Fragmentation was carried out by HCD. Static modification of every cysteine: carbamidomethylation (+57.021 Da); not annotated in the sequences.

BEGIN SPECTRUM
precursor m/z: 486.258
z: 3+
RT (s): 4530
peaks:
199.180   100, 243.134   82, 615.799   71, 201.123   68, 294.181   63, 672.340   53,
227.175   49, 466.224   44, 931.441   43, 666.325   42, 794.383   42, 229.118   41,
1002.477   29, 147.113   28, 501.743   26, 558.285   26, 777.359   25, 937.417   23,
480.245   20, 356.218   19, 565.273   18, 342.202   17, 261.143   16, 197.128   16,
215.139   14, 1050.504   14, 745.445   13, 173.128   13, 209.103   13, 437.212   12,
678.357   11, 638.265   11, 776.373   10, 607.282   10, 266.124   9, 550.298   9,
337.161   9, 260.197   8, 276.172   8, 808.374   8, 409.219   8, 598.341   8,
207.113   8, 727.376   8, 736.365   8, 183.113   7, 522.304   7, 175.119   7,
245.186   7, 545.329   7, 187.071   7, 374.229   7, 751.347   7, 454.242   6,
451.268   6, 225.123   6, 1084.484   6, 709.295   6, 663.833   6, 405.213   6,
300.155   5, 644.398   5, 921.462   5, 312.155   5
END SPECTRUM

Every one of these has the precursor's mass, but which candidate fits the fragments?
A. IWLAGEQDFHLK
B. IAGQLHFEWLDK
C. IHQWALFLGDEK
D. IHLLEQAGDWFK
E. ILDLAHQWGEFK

ILDLAHQWGEFK, labeled E. Matched b and y fragment ions: 3 for A, 2 for B, 2 for C, 3 for D and 14 for E.

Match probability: 0.99
Annotation: 147.113 y1, 294.181 y2, 480.245 y4, 666.325 y5, 794.383 y6, 931.441 y7, 466.224 y7 2+, 1002.477 y8, 501.743 y8 2+, 558.285 y9 2+, 615.799 y10 2+, 672.340 y11 2+, 227.175 b2, 342.202 b3, 276.172 y2-H2O, 405.213 y3-H2O, 776.373 y6-H2O, 777.359 y6-NH3, 607.282 y10-NH3 2+, 663.833 y11-NH3 2+, 199.180 a2, 187.071 GE internal, 201.123 LD-CO internal, 209.103 AH internal, 229.118 LD internal, 266.124 HQ internal, 300.155 DLA internal, 337.161 AHQ internal, 437.212 DLAH internal